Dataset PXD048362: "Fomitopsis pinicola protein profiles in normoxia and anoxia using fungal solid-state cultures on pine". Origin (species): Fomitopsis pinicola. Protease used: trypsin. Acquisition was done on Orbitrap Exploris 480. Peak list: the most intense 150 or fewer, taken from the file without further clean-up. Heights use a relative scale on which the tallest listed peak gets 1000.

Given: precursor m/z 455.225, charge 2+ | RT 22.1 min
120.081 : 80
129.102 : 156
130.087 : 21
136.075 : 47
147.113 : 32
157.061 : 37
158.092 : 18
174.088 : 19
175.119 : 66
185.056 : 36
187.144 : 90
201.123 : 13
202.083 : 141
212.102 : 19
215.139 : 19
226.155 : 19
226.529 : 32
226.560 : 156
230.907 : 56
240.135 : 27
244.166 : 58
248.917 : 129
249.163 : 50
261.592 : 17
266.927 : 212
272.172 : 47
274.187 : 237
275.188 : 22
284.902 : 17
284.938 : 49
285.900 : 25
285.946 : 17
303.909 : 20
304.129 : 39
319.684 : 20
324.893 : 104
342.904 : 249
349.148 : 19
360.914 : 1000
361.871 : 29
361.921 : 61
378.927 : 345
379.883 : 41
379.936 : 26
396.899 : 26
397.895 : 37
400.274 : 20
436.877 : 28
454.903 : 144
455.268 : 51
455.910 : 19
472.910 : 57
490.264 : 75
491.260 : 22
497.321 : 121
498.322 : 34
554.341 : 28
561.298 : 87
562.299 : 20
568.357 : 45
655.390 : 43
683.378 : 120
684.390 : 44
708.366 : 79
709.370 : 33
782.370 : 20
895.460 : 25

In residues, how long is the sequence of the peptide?
Number of residues: 8.

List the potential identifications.
SNFATDVR
How sure: 0.99

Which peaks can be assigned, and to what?
F immonium at 120.081, y1-NH3 at 158.092, a2 at 174.088, y1 at 175.119, b2-NH3 at 185.056, b2 at 202.083, y2 at 274.187, y2 iso1 at 275.188, b3 at 349.148, y4 at 490.264, y5 at 561.298, y5 iso1 at 562.299, y6 at 708.366, y6 iso1 at 709.370

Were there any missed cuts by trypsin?
No site was missed.

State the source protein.
Cyanamide hydratase (DAEQUDRAFT_721564, A0A165TIY3, Daedalea quercina), residues 234 to 241; number of other genes with the same peptide: 1.

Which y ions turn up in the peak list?
y1, y2, y4, y5 and y6.

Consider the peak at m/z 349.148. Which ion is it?
Peak m/z 349.148 -> b3: the first 3 residues (SNF), charge 1+.